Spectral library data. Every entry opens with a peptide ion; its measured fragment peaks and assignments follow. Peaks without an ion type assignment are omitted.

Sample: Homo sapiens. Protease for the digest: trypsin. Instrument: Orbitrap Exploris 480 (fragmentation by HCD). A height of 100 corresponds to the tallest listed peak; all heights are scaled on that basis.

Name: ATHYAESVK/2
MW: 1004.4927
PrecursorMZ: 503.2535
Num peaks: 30
110.071 79 imm. H
129.102 47 y1-H2O
130.086 38 y1-NH3
136.076 12 imm. Y
145.097 15 a2
147.113 61 y1
173.092 9 b2
235.108 5 internal YA
239.113 10 internal TH
246.181 9 y2
273.134 7 internal HY-CO
292.140 14 b3-H2O
301.129 14 internal HY
310.151 30 b3
333.213 14 y3
417.211 100 y7 2+
451.182 5 internal YAES
462.254 8 y4
467.734 20 y8 2+
473.215 14 b4
494.248 6 precursor-H2O 2+
501.206 8 internal HYAE
533.292 28 y5
544.250 11 b5
673.295 11 b6
696.356 76 y6
742.313 16 b7-H2O
760.327 13 b7
833.414 26 y7
841.384 5 b8-H2O
Confidence in the match: high

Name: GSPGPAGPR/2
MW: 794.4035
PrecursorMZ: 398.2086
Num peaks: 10
175.119 4 y1
249.145 100 y5 2+
272.173 3 y2
277.656 8 y6 2+
329.194 18 y3
339.168 6 internal SPGP
396.189 4 b5
400.230 15 y4
497.283 48 y5
554.304 60 y6
Confidence in the match: high